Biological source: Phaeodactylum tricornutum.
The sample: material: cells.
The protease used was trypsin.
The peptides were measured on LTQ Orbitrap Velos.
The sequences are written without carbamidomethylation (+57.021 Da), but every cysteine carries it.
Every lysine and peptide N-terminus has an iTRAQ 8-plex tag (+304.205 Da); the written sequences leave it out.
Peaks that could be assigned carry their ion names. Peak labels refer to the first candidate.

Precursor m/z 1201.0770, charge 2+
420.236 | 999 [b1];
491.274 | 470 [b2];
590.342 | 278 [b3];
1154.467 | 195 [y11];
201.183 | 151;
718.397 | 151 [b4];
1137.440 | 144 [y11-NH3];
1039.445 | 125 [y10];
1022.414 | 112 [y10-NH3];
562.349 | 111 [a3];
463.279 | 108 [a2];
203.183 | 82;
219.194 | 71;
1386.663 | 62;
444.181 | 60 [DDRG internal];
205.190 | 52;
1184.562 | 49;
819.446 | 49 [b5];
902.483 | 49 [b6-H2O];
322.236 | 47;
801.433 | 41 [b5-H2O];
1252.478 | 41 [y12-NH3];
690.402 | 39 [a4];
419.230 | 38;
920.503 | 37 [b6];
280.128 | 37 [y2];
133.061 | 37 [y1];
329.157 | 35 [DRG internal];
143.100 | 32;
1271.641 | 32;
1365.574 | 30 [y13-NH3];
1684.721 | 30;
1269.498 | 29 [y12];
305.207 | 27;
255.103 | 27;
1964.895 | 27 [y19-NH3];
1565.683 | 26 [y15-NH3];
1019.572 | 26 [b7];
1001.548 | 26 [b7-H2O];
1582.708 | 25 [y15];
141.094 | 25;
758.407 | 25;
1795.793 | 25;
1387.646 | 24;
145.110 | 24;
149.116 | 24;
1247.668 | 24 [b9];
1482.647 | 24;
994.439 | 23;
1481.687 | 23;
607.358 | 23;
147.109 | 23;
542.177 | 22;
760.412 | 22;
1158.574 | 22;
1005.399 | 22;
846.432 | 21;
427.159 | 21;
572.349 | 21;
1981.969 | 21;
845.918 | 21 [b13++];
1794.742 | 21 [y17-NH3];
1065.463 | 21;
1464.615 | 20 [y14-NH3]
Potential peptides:
* DAVQTTVIDDRGDGSESAFN, probability 0.99
Modified residues: only the fixed ones | Elemental formula: C92[13C]7H157N28[15N]O40 | Monoisotopic mass: 2400.1348 Da | Mass error: +1.9 ppm | Matched intensity: 75% | Cleavages seen: 13 of 19 | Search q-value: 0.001 | Measured neutral mass: 2400.139 Da | Order not shown by the fragments: R11-D13, G14-A18